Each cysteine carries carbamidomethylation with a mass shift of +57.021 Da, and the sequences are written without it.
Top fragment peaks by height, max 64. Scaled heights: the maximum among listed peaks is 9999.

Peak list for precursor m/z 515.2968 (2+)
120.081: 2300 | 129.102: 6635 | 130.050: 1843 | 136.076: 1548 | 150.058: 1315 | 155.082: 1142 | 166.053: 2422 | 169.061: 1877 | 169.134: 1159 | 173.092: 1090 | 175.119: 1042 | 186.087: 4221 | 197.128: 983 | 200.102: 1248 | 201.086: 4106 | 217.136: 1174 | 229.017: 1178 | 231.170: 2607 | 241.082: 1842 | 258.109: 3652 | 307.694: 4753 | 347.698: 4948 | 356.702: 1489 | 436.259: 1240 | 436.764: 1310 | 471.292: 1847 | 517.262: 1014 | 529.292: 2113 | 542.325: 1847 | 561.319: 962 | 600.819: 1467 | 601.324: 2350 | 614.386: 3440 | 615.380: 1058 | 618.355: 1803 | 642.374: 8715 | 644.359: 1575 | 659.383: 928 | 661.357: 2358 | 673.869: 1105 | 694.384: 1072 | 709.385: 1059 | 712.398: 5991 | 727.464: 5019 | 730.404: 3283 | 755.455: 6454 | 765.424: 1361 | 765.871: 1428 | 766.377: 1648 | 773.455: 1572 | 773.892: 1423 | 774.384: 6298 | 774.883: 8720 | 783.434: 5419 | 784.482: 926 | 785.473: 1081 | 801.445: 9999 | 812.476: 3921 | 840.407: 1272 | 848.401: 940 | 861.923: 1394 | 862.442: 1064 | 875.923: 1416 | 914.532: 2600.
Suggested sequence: MLRQIIGQA
Probability: 99%
Alternative assignments: n/a
Modified residues: none | Mass error: -1.0 ppm | Share of listed intensity explained: 23% | Protein match: Cytochrome c oxidase subunit NDUFA4 (NDUFA4, O00483) | Position in protein: 1-9 | Species: Homo sapiens | Precursor neutral mass: 1028.579 Da | Residues the ladder does not order: M1-L2, R3-Q4, Q8-A9
Fragment assignments: 785.473 [y7], 529.292 [b4], 642.374 [b5], 755.455 [b6], 812.476 [b7], 200.102 [y2-H2O], 201.086 [y2-NH3], 258.109 [y3-NH3], 217.136 [a2], 727.464 [a6], 784.482 [a7]

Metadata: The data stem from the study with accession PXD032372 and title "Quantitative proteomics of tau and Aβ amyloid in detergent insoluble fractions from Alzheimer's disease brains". The sample was prepared from Homo sapiens. Conditions of this sample: material: frontal cortex; clinical group: Alzheimer's disease. Digestion protease: Lys-N. Fragment spectra were generated by HCD and measured on Orbitrap Eclipse.